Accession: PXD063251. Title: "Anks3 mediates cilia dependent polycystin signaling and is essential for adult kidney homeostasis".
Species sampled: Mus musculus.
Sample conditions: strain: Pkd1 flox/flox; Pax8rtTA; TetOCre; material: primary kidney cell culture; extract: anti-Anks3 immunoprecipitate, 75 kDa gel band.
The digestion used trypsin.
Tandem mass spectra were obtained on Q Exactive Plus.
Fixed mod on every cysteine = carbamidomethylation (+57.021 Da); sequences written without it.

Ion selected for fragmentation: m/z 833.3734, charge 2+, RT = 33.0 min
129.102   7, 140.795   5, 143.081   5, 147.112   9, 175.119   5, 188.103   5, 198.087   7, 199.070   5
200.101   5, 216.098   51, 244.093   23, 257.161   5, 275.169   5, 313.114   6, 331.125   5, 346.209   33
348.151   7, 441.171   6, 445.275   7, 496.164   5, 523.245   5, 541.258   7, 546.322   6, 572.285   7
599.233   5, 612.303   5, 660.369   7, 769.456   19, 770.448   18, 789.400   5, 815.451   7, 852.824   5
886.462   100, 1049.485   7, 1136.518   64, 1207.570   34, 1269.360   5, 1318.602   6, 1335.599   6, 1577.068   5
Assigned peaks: 147.112 -> y1, 275.169 -> y2, 346.209 -> y3, 445.275 -> y4, 546.322 -> y5, 660.369 -> y6, 789.400 -> y7, 886.462 -> y8, 1049.485 -> y9, 1136.518 -> y10, 1207.570 -> y11, 1335.599 -> y12, 216.098 -> b2, 331.125 -> b3, 129.102 -> y1-H2O, 257.161 -> y2-H2O, 1318.602 -> y12-NH3, 198.087 -> b2-H2O, 199.070 -> b2-NH3, 313.114 -> b3-H2O, 441.171 -> b4-H2O, 599.233 -> b6-H2O, 188.103 -> a2, 200.101 -> internal QA, 244.093 -> internal DQ, 541.258 -> internal PENTV
Top candidate: NTDQASM[+31.9898]PENTVAQK (0.90)
Modifications: dioxidation on M7 | Calculated mass: 1664.7312 Da | Precursor error: +0.6 ppm | Intensity explained: 80% | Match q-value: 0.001 | From protein: Myosin-10 (Myh10, Q61879) | Location: 366-380 | Residues whose order the peaks leave open: N1-T2